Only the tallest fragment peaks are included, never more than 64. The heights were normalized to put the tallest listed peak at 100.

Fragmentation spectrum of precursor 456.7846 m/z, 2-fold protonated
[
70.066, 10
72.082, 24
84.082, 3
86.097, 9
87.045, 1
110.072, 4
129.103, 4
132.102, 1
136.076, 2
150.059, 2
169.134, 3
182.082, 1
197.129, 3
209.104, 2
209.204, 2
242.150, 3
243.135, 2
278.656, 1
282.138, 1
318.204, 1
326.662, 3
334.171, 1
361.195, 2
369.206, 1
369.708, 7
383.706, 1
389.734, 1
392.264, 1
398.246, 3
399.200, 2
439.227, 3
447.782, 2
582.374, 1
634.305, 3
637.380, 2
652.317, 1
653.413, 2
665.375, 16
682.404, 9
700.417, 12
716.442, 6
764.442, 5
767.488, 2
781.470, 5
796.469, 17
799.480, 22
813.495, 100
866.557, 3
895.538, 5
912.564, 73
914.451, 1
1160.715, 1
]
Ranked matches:
#1 VPTRKAQL (prob. 99%)
Mods: none
Elemental formula: C40H73N13O11
Bond coverage: 5 of 7
Protein's organism: Homo sapiens
Observed mass: 911.555 Da
Order not shown by the fragments: T3-K5
Peaks accounted for: 813.495 [y7]; 912.564 [prec]; 72.082 [imm V]; 796.469 [y7-NH3]; 70.066 [imm P]; 86.097 [imm L/I]; 682.404 [PTRKAQ internal]; 716.442 [y6]; 764.442 [b7-NH3]; 781.470 [b7]; 84.082 [imm K-NH3]; 398.246 [y7-H2O^2]; 169.134 [a2]; 242.150 [y2-H2O]; 197.129 [b2]; 447.782 [prec-H2O^2]; 653.413 [b6]; 243.135 [y2-NH3]; 318.204 [b6-H2O^2]; 132.102 [y1]; 582.374 [b5]

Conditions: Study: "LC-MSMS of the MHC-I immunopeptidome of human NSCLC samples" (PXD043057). The sample originates from Homo sapiens. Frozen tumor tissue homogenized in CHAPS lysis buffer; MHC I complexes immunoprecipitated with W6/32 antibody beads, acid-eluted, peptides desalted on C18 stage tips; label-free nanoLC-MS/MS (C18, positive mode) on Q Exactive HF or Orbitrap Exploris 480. Sample conditions: material: lung tumor tissue; clinical group: non-small cell lung carcinoma; extract: MHC class I immunoprecipitation (W6/32), eluted peptides. Note that the peptides were measured with no protease digestion.